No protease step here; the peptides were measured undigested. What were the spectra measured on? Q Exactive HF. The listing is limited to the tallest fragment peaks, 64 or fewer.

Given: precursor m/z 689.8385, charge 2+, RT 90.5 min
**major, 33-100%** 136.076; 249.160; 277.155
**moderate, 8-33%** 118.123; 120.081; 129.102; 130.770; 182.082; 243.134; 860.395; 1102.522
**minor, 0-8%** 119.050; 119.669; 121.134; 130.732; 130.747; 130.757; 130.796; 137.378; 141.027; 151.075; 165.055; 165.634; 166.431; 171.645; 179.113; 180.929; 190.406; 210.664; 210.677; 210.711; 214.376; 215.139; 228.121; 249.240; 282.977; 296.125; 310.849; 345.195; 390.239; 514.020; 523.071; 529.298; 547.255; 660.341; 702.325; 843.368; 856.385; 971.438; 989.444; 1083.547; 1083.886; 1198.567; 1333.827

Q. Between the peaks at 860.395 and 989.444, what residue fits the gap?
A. Difference 129.049, in line with glutamate (E) (residue mass 129.043).

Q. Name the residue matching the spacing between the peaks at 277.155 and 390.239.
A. Difference 113.084, in line with leucine or isoleucine (L/I) (residue mass 113.084).

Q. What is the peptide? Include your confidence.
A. YLLESAKMFNY
Confidence in the match: almost certain, 99%

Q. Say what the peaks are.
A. 182.082 y1, 296.125 y2, 702.325 y5, 860.395 y7, 989.444 y8, 1102.522 y9, 277.155 b2, 390.239 b3, 1083.547 b9, 843.368 y7-NH3, 971.438 y8-H2O, 1198.567 y10-NH3, 249.160 a2, 215.139 int LE-CO, 243.134 int LE, 120.081 immonium F, 136.076 immonium Y

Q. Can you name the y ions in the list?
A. y1, y2, y5, y7, y8 and y9.

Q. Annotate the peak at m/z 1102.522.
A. m/z 1102.522: y9, the last 9 residues (LESAKMFNY), charge 1+.